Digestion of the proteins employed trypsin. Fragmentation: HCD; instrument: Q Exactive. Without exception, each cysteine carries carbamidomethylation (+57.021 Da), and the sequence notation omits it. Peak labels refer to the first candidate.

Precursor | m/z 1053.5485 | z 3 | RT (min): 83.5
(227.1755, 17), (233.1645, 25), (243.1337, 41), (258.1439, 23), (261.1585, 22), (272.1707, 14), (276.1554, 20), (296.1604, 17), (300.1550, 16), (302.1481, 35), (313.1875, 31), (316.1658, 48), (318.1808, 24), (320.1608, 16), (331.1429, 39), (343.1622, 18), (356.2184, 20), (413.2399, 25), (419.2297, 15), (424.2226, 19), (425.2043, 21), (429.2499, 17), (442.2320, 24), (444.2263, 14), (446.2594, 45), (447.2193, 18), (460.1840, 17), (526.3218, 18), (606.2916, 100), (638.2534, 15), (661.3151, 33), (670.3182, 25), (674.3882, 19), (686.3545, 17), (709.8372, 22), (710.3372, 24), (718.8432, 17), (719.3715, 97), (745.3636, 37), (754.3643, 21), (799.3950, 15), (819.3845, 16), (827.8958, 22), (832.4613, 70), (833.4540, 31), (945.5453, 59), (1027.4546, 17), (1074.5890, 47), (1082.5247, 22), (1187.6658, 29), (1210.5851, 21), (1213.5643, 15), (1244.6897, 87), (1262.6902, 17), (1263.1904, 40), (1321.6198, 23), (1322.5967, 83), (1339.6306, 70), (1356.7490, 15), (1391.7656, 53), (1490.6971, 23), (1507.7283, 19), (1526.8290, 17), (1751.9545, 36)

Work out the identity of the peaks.
276.1554 (y2+) | 446.2594 (y4+) | 606.2916 (y5+) | 719.3715 (y6+) | 832.4613 (y7+) | 945.5453 (y8+) | 1074.5890 (y9+) | 1187.6658 (y10+) | 1244.6897 (y11+) | 1391.7656 (y12+) | 313.1875 (b3+) | 442.2320 (b4+) | 1082.5247 (b9+) | 1210.5851 (b11+) | 1339.6306 (b12+) | 670.3182 (b12++) | 718.8432 (b13++) | 1507.7283 (b14+) | 754.3643 (b14++) | 827.8958 (b15++) | 258.1439 (y2-H2O+) | 296.1604 (b3-NH3+) | 424.2226 (b4-H2O+) | 425.2043 (b4-NH3+) | 799.3950 (b7-H2O+) | 1321.6198 (b12-H2O+) | 1322.5967 (b12-NH3+) | 661.3151 (b12-H2O++) | 709.8372 (b13-H2O++) | 710.3372 (b13-NH3++) | 1490.6971 (b14-NH3+) | 745.3636 (b14-H2O++) | 819.3845 (b15-NH3++) | 227.1755 (int LI) | 233.1645 (int LF-CO) | 243.1337 (int IE) | 261.1585 (int LF) | 300.1550 (int GLE) | 316.1658 (int PAF) | 318.1808 (int LFG) | 331.1429 (int ICG) | 356.2184 (int IEL) | 413.2399 (int GLEL) | 429.2499 (int PAFL) | 444.2263 (int IICG) | 460.1840 (int CGLE)

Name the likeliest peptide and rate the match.
  QAIELFDHQGAEPAFLFGLELIICGLEK 99%

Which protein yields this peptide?
Tetracycline repressor protein (tetR, F2WK53), residues 172 to 199.